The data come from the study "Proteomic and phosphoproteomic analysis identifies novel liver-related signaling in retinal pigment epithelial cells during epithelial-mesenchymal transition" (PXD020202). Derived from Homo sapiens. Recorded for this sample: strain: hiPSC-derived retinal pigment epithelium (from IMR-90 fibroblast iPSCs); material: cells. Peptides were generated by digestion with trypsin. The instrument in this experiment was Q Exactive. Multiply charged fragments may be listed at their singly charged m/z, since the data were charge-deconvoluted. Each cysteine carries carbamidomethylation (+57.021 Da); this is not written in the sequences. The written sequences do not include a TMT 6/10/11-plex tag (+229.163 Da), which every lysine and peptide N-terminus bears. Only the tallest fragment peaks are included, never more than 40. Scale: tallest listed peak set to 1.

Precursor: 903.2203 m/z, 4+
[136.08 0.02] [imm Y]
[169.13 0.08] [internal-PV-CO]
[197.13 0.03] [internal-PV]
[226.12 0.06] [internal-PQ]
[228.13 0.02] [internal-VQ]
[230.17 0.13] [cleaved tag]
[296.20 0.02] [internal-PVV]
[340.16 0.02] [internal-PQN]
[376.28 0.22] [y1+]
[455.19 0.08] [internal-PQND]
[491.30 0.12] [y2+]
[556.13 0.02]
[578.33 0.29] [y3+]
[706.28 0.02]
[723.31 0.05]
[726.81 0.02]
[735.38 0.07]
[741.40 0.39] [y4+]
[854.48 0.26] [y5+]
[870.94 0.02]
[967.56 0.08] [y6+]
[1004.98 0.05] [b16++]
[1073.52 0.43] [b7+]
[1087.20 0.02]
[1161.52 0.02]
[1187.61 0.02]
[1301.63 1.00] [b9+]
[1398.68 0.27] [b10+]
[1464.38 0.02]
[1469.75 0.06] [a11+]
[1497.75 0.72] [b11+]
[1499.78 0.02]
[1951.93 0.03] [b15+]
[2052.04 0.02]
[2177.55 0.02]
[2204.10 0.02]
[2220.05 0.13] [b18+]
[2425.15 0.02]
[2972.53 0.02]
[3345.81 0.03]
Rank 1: DRAEWADIDPVPQNDGPNPVVQIIYSDK - strong
Modified residues: only the fixed ones; Formula: C155[13C]8H251N39[15N]2O51; Precursor error: +0.1 ppm; Cleavages seen: 13 of 27; Source protein: Protein farnesyltransferase/geranylgeranyltransferase type-1 subunit alpha (FNTA, P49354); Protein positions: 68-95; Measured neutral mass: 3608.852 Da